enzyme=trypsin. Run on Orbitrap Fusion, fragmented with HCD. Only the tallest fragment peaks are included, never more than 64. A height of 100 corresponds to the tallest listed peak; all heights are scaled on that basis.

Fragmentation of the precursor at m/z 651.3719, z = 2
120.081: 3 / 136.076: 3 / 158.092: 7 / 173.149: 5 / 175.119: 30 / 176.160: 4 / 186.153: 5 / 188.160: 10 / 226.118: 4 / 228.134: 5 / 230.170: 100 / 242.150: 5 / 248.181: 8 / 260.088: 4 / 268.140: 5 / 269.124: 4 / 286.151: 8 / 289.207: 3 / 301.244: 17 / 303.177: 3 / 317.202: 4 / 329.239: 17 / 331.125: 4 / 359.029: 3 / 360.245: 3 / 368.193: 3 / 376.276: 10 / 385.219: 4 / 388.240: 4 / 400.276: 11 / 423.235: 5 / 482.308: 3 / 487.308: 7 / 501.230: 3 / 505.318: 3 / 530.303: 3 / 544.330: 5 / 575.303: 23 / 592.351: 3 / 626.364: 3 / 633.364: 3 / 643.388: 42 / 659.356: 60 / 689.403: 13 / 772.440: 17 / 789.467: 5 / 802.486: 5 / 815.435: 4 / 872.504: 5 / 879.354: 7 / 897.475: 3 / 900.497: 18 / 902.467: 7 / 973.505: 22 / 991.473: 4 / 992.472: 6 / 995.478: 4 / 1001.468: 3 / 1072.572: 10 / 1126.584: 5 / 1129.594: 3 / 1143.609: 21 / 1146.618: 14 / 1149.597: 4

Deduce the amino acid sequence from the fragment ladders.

From precursor m/z 651.3719 and charge 2+, the neutral mass comes to 1300.729 Da.

y-ion series, C-terminus onward, starting at 19.018 (water plus a proton):
y1 175.119: +156.101 = R
y2 303.177: +128.058 = Q
y4 530.303: +227.126 = a mass that would fit A + R, or L/I + N, or Q + V
y5 643.388: +113.085 = L/I
y7 815.435: +172.047 = a mass that would fit D + G
y8 902.467: +87.032 = S
y9 973.505: +71.038 = A
Gap from the last y ion to MH+: 328.23 = V with the terminal +229.16

In the b series, reading runs from the N-terminus and begins at a proton (1.007):
b1 329.239: +328.232 = V with the terminal +229.16
b2 400.276: +71.037 = A
b3 487.308: +87.032 = S
b4 544.330: +57.022 = G
b5 659.356: +115.026 = D
b6 772.440: +113.084 = L/I
b7 900.497: +128.057 = Q
What is left from the last b ion to MH+ less water: 383.23 = a gap, not read here

Given the precursor mass, the b ion at 900.497 and the y ion at 303.177 break bonds that are 99.07 apart: V

With a calculated mass of 1300.730 Da, [TMT6plex]-VASGDLQVQR is the matched peptide. The masses do not tell L from I, so that choice is not read from the ladders.

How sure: 99%
Interpreted peaks: y1-NH3 158.092, y1 175.119, internal QV 228.134, intact tag 230.170, internal LQ 242.150, internal SGD 260.088, y2-NH3 286.151, a1 301.244, y2 303.177, b1 329.239, internal ASGD 331.125, y3-NH3 385.219, b2 400.276, b3 487.308, y4 530.303, b4 544.330, y5-NH3 626.364, y5 643.388, b5 659.356, b6 772.440, y7 815.435, a7 872.504, b7 900.497, y8 902.467, y9 973.505
Probably co-isolated: [TMT6plex]-SAC[Carbamidomethyl]K[TMT6plex]EDIPSEK[TMT6plex] [z=3] - y1 376.276, b2 388.240, y2 505.318, y3 592.351, y4 689.403, y5 802.486, b6 1149.597